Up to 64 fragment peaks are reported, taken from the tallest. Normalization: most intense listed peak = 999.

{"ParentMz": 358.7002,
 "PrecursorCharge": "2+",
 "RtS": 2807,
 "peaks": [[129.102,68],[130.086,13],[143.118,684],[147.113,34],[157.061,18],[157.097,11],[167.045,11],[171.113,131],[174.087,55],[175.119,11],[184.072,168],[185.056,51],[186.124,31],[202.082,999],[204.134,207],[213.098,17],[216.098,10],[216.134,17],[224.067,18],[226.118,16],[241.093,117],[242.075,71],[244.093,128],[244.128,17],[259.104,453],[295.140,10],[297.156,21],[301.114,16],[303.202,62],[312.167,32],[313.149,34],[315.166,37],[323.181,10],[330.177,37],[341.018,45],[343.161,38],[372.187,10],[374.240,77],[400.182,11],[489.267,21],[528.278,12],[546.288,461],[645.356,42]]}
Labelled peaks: y1 +K 147.113 | y3 +VQ 374.240 | y4 +D 489.267 | y5 +G 546.288 | b2 +IG 171.113 | b4 +GD 343.161 | y1-H2O 129.102 | y1-NH3 130.086 | y5-H2O 528.278 | a2 143.118 | a4 315.166 | int. GDVQ 400.182
Assignment: IGGDVQK - fairly high
PTMs: none; Theoretical neutral mass: 715.3865 Da; Precursor error: -0.8 ppm; Bond coverage: 4 of 6; Source protein: C-CAP/cofactor C-like domain-containing protein (cap1, A0A8C4HAL0); Protein positions: 65-71; Protein's organism: Dicentrarchus labrax; Observed mass: 715.386 Da; Stretches of unproven order: I1-G2, V5-Q6

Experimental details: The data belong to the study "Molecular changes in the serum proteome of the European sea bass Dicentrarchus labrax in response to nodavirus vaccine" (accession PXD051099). The sample is from Dicentrarchus labrax. Conditions of this sample: material: blood serum. Digestion protease: trypsin. These spectra were measured on Orbitrap Exploris 480.